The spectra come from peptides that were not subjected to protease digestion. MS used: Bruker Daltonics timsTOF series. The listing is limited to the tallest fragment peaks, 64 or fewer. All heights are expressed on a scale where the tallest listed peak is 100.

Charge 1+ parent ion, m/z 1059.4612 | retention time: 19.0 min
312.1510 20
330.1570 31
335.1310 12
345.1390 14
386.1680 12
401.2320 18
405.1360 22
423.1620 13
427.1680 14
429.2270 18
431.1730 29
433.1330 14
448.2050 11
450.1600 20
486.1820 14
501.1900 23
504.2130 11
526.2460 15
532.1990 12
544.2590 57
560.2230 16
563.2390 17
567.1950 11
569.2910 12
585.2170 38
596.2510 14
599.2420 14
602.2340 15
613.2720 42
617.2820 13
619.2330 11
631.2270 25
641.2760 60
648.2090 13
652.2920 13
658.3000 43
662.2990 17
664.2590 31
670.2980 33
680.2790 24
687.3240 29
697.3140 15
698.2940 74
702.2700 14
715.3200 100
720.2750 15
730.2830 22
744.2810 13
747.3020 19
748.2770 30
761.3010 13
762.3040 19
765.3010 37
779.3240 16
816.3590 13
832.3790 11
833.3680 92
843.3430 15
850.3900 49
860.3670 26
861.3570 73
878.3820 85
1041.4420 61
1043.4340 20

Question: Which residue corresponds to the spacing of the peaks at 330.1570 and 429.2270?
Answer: gap=99.0700; residue=valine (V); residue mass=99.0684

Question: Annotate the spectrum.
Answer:
345.1390,y2 +YY
631.2270,y5 +DNG
730.2830,y6 +V
330.1570,b3 +ITD
429.2270,b4 +V
544.2590,b5 +D
658.3000,b6 +N
715.3200,b7 +G
878.3820,b8 +Y
526.2460,b5-H2O
641.2760,b6-NH3
697.3140,b7-H2O
698.2940,b7-NH3
860.3670,b8-H2O
861.3570,b8-NH3
401.2320,a4
687.3240,a7
850.3900,a8
1041.4420,prec-H2O
335.1310,internal-NGY
386.1680,internal-VDNG
431.1730,internal-TDVD
450.1600,internal-DNGY

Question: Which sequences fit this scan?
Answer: {"ITDVDNGYY": "99%"}

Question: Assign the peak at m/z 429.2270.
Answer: The peak at m/z 429.2270 is the ion b4, which here means the first 4 residues (ITDV), charge 1+.

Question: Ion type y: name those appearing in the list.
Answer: y2, y5 and y6.